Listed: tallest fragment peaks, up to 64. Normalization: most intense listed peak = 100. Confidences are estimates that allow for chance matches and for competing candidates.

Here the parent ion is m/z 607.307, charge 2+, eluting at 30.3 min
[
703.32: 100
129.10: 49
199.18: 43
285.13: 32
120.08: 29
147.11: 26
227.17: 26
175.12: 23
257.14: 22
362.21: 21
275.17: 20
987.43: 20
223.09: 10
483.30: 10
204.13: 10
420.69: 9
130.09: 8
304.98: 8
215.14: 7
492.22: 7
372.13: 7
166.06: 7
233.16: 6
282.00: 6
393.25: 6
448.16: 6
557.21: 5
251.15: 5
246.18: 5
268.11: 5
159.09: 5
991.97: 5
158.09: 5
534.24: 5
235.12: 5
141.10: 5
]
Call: LLFHPNC[Carbamidomethyl]GQK
Confidence: very high
Other possibilities: none found
Matched intensity: 72%
Bond coverage: 6 of 9
Source protein: Neuralized-like protein 4 (Neurl4, Q5NCX5)
Protein positions: 523-532
Measured neutral mass: 1212.599 Da
Residues whose order the peaks leave open: P5-N6, C7-G8
Assigned peaks:
[
703.32: 100 = y6
129.10: 49 = y1-H2O
199.18: 43 = a2
285.13: 32 = int FH
120.08: 29 = Imm-F
147.11: 26 = y1
227.17: 26 = b2
175.12: 23 = none
257.14: 22 = int FH-CO
362.21: 21 = none
275.17: 20 = y2
987.43: 20 = y8
223.09: 10 = none
483.30: 10 = none
204.13: 10 = none
420.69: 9 = y7++
130.09: 8 = y1-NH3
304.98: 8 = none
215.14: 7 = none
492.22: 7 = y4
372.13: 7 = int PNC[Carbamidomethyl]
166.06: 7 = none
233.16: 6 = none
282.00: 6 = none
393.25: 6 = none
448.16: 6 = none
557.21: 5 = int PNC[Carbamidomethyl]GQ
251.15: 5 = none
246.18: 5 = none
268.11: 5 = none
159.09: 5 = none
991.97: 5 = none
158.09: 5 = none
534.24: 5 = none
235.12: 5 = int HP
141.10: 5 = none
]

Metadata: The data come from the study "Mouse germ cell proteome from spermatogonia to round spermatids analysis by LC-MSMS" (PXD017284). The sample material stems from Mus musculus. Sample conditions: material: male germ cells; fraction: fraction 5. Digestion was done with trypsin. Fragmentation was carried out by HCD, with Q Exactive HF as the instrument.